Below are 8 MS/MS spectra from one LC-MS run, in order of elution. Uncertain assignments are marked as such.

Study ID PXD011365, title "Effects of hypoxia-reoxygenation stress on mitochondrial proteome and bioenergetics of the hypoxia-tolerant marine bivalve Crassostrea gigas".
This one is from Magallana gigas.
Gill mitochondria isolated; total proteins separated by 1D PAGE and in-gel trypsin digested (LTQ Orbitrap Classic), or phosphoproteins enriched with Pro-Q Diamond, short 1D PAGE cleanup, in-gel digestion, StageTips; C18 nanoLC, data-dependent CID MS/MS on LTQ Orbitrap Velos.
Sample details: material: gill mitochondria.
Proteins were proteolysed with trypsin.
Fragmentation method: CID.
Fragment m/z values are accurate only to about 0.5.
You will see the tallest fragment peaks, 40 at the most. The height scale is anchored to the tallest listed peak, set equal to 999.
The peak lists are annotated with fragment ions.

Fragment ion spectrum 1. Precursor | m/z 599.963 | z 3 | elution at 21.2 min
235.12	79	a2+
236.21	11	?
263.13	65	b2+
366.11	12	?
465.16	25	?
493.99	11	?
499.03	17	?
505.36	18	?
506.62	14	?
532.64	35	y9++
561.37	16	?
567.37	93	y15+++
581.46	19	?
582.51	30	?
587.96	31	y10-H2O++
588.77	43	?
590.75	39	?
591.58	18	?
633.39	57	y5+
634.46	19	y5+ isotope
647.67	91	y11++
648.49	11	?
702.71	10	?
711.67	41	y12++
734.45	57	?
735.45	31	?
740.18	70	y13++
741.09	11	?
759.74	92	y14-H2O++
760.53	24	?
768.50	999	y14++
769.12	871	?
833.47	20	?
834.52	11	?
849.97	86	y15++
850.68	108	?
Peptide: VYGGQTESQSKPYTPR (confidence 90%)
Observed mass: 1796.867 Da

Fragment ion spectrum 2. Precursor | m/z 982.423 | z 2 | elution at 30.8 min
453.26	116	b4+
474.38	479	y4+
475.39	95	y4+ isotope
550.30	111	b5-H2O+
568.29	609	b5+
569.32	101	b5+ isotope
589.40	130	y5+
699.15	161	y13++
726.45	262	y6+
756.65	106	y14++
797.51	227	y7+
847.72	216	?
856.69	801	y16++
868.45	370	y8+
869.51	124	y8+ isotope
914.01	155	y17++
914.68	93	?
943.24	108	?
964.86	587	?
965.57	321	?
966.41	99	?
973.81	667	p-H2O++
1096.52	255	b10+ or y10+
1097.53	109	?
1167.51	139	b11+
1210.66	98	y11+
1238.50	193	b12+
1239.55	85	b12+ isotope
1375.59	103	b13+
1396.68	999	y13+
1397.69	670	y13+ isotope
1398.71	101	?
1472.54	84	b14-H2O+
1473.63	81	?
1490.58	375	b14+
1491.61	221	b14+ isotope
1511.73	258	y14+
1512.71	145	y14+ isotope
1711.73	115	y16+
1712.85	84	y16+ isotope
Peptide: HDAEN(deam)GENDIAAHDIGER (confidence 99%)
Observed mass: 1962.831 Da

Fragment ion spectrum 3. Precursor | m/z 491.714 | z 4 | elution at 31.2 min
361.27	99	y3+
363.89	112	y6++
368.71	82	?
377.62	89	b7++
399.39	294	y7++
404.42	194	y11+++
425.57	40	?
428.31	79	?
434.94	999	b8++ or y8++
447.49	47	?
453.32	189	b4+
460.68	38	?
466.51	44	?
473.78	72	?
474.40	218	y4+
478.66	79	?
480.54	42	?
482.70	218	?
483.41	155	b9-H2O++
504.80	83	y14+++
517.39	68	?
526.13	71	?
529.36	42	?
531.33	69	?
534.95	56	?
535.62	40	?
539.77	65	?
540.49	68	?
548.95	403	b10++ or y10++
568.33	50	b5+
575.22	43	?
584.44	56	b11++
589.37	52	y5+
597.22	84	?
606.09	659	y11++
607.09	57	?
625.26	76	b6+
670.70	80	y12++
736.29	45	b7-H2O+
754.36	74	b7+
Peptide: HDAEN(deam)GENDIAAHDIGER (confidence 98%)
Observed mass: 1962.827 Da

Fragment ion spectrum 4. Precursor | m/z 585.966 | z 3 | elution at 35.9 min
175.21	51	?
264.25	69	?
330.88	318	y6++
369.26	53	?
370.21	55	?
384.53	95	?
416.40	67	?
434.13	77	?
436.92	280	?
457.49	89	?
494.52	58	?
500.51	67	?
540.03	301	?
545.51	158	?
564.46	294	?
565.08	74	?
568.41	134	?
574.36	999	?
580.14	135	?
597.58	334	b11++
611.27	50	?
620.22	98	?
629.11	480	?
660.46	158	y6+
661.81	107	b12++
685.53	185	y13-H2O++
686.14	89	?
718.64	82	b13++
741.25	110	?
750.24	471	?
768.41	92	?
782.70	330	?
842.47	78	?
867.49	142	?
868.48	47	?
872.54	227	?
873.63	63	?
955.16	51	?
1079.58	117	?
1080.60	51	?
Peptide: RPNIQEQGGDVKNGDK via the M+1 peak (confidence 30%)
Observed mass: 1754.876 Da (M+1 peak)

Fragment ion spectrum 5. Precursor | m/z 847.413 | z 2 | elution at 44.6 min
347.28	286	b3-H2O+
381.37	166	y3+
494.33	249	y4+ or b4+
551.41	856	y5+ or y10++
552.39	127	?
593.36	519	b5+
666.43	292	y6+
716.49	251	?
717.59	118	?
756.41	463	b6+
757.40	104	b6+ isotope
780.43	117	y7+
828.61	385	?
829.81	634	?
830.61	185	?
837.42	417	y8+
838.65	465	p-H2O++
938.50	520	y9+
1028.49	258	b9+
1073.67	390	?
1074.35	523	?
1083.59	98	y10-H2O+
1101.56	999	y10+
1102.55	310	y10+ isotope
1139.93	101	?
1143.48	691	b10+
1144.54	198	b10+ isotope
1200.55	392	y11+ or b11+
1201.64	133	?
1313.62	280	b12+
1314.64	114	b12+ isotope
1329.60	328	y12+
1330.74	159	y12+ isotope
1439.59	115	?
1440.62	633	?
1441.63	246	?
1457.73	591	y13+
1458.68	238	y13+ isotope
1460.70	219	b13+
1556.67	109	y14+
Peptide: HVQEVYTGNN(deam)GIFSK (confidence 98%)
Observed mass: 1692.811 Da

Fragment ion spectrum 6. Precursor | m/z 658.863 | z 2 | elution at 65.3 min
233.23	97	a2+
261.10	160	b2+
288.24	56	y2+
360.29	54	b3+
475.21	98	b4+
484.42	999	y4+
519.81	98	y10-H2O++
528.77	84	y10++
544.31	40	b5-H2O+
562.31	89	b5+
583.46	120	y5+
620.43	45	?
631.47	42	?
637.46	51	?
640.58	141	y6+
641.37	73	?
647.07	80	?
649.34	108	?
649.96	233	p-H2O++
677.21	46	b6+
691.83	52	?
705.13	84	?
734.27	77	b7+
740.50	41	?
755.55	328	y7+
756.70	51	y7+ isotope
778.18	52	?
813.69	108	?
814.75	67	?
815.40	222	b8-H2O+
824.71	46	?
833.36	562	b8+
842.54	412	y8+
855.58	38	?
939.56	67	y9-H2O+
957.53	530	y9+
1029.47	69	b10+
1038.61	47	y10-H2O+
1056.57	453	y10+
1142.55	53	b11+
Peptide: FLVDSN(deam)GVPVLR (confidence 99%)
Observed mass: 1315.711 Da

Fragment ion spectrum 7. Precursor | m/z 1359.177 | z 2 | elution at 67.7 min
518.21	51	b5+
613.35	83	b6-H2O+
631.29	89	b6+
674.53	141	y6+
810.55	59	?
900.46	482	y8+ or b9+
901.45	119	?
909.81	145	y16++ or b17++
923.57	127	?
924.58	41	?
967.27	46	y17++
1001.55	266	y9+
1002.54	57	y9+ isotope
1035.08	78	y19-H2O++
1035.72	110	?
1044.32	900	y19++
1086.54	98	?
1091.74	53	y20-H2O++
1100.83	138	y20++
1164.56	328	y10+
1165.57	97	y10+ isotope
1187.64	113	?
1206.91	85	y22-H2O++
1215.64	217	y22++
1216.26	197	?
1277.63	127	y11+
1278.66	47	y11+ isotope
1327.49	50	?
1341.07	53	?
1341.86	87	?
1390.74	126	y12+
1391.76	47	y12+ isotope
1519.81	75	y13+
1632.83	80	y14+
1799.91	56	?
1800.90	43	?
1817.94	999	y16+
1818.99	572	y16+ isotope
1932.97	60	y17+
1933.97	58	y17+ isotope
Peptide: ATDMVIPGN(deam)GKLELIYTPEGGQEQR (confidence 85%)
Observed mass: 2716.339 Da

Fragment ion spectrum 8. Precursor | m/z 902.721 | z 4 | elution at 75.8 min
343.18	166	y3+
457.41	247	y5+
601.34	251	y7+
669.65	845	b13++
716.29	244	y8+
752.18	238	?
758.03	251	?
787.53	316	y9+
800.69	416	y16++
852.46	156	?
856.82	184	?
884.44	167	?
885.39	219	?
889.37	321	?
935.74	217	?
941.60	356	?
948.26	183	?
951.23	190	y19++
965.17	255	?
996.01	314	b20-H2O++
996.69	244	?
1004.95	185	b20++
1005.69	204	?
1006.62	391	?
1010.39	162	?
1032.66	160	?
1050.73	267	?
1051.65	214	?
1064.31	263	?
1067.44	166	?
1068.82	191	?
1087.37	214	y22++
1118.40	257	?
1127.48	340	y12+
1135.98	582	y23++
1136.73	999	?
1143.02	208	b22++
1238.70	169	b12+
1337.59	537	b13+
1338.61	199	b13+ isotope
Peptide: VVGIENVANLDNVPESGSTIYIPVLNIADGSGGPAR (confidence 90%)
Observed mass: 3606.855 Da